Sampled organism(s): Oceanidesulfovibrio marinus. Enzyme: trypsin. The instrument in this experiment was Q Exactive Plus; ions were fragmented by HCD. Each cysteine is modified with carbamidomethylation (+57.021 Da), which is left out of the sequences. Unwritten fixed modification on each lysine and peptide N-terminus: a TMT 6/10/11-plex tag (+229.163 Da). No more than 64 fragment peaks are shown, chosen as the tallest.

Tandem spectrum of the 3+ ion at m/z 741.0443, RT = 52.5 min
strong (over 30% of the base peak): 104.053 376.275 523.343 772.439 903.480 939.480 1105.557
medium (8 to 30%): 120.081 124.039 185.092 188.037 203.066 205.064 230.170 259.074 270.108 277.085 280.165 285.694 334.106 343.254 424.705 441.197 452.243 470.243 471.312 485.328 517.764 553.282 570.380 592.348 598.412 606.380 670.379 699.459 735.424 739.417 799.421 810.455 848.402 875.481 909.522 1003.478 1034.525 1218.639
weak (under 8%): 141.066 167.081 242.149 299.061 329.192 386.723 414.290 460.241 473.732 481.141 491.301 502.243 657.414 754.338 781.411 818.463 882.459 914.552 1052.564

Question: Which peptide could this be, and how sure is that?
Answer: IAGVSDMMALGM[Oxidation]EM[Oxidation]FK
How sure: 0.99

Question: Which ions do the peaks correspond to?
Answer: 104.053 -> imm M, 120.081 -> imm F, 203.066 -> int. SD, 205.064 -> int. GM[Oxidation], 230.170 -> cleaved tag, 242.149 -> int. ALG, 259.074 -> int. M[Oxidation]E-18, 277.085 -> int. M[Oxidation]E, 334.106 -> int. SDM, 343.254 -> b1, 376.275 -> y1, 414.290 -> b2, 470.243 -> y6-64^2, 471.312 -> b3, 473.732 -> y5^2, 481.141 -> int. GM[Oxidation]EM[Oxidation], 502.243 -> y6^2, 523.343 -> y2, 570.380 -> b4, 606.380 -> y3-64, 657.414 -> b5, 670.379 -> y3, 735.424 -> y4-64, 772.439 -> b6, 781.411 -> y4-18, 799.421 -> y4, 875.481 -> a7, 882.459 -> y5-64, 903.480 -> b7, 939.480 -> y6-64, 1003.478 -> y6, 1034.525 -> b8, 1052.564 -> y7-64, 1105.557 -> b9, 1218.639 -> b10

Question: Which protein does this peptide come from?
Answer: inorganic diphosphatase (DQK91_20870, A0A6M4XCM7), residues 169 to 184.

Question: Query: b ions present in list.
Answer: b1, b2, b3, b4, b5, b6, b7, b8, b9 and b10.

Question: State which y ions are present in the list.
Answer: y1, y2, y3, y4, y5 and y6.

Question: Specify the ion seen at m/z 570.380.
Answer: m/z: 570.380 | Ion: b4 | Description: the first 4 residues (IAGV), charge 1+